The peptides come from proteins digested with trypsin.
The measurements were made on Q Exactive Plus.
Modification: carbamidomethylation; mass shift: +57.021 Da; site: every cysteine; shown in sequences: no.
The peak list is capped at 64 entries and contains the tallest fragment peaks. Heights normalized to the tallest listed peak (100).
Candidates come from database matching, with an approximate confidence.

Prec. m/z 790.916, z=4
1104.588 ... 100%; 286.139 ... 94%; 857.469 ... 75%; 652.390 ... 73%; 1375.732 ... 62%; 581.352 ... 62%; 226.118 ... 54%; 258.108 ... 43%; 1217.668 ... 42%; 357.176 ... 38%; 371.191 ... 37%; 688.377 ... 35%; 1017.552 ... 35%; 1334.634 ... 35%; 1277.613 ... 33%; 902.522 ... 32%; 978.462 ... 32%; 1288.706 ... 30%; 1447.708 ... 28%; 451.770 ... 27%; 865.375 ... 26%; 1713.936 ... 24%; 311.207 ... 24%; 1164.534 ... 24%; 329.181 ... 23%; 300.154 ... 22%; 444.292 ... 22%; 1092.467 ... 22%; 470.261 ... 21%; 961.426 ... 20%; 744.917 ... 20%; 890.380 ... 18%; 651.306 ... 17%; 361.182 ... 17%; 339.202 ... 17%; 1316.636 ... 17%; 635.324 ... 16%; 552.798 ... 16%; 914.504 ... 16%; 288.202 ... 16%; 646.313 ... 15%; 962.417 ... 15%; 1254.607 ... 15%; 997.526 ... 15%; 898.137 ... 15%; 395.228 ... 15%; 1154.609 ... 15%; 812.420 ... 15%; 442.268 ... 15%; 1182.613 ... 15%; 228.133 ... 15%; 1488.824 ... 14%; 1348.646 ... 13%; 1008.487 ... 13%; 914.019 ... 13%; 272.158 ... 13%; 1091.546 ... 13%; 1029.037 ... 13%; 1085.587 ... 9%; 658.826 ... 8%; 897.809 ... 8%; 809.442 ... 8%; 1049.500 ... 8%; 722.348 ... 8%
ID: VADALANAAGHLDDLPGALSALSDLHAHK(+27.99)LR
Confidence: 90%
Modifications: formylation on K29; Chemical formula: C137H222N42O44; Calculated mass: 3159.6425 Da; Intensity explained: 75%; Backbone bonds with an ion: 22 of 30; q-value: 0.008; Order not fixed by the main ion series: V1-A2, A6-A8, G10-H11, P16-A18, L30-R31
Fragment annotation: int PGA at 226.118 | int ADA at 258.108 | b3+ at 286.139 | y2+ at 288.202 | int DAL at 300.154 | a4+ at 329.181 | int LPGA at 339.202 | b4+ at 357.176 | int ADAL at 371.191 | y6++ at 395.228 | a5+ at 442.268 | y3+ at 444.292 | y7++ at 451.770 | b5+ at 470.261 | b12++ at 552.798 | y4+ at 581.352 | y5+ at 652.390 | b14-H2O++ at 658.826 | y12++ at 688.377 | y13++ at 744.917 | y23+++ at 812.420 | y16++ at 857.469 | y26+++ at 897.809 | y26+++ M+1 at 898.137 | y7+ at 902.522 | y17++ at 914.019 | y29+++ at 997.526 | y8+ at 1017.552 | b22++ at 1029.037 | y20++ at 1085.587 | b12+ at 1104.588 | y22++ at 1182.613 | y10+ at 1217.668 | y11+ at 1288.706 | b14-H2O+ at 1316.636 | b14+ at 1334.634 | y12+ at 1375.732 | b15+ at 1447.708 | y13+ at 1488.824 | y16+ at 1713.936